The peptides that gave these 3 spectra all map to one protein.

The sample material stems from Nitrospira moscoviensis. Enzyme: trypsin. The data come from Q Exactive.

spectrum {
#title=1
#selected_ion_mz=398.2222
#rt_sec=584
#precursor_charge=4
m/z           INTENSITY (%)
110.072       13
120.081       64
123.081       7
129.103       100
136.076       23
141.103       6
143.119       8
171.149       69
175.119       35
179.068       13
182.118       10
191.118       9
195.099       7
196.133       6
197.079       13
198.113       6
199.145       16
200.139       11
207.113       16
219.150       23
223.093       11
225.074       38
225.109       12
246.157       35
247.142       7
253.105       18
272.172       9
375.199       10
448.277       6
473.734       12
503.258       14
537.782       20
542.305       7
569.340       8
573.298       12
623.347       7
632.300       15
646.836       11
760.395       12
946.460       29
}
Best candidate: VVVFAKGEKEQEAR
Confidence: near certain
Also possible: nothing close
Marked peaks:
120.081 immonium F
171.149 a2
175.119 y1
199.145 b2
200.139 AK internal
219.150 VF-CO internal
246.157 y2
247.142 VF internal
375.199 y3
473.734 y8++
503.258 y4
537.782 y9++
573.298 y10++
632.300 y5
646.836 y11++
760.395 y6
946.460 y8

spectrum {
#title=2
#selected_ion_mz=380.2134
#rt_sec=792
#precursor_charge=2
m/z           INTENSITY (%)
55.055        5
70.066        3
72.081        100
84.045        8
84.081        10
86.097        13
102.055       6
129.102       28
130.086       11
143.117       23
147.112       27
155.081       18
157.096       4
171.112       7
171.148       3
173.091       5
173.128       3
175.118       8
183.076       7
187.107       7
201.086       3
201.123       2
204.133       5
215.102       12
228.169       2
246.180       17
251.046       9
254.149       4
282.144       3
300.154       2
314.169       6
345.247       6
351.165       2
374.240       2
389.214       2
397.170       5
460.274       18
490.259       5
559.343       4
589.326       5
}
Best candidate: EAVDVVK
Confidence: near certain
Also possible: nothing close
Marked peaks:
72.081 immonium V
84.045 immonium E-H2O
84.081 immonium K-NH3
102.055 a1
129.102 y1-H2O
130.086 y1-NH3
143.117 AV-CO internal
147.112 y1
171.112 AV internal
173.091 a2
183.076 b2-H2O
187.107 VD-CO internal
201.086 b2
215.102 VD internal
228.169 y2-H2O
246.180 y2
282.144 b3-H2O
300.154 b3
314.169 VDV internal
345.247 y3
397.170 b4-H2O
460.274 y4
559.343 y5

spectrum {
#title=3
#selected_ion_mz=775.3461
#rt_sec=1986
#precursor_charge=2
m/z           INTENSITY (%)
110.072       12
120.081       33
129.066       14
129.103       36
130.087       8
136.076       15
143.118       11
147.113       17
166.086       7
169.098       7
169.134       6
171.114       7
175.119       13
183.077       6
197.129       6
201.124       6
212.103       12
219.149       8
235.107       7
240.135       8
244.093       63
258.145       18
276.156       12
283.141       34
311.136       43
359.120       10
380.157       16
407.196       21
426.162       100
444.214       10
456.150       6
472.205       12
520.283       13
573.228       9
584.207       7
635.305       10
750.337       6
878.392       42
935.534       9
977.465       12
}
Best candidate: (-17.03)-QAGADFVGADDLMEK
Confidence: near certain
Also possible: nothing close
Marked peaks:
120.081 immonium F
129.066 AG internal
129.103 y1-H2O
130.087 y1-NH3
147.113 y1
183.077 b2
212.103 a3
244.093 GAD internal
258.145 y2-H2O
276.156 y2
283.141 a4
311.136 b4
359.120 GADD internal
407.196 y3
426.162 b5
520.283 y4
573.228 b6
635.305 y5
750.337 y6
878.392 y8
977.465 y9

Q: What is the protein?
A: Large ribosomal subunit protein uL1 (rplA, A0A0K2G9K8).

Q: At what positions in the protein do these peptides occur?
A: EAVDVVK (21-27), VVVFAKGEKEQEAR (71-84), QAGADFVGADDLMEK (85-99).

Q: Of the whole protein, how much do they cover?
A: Coverage 16% (36/230 residues).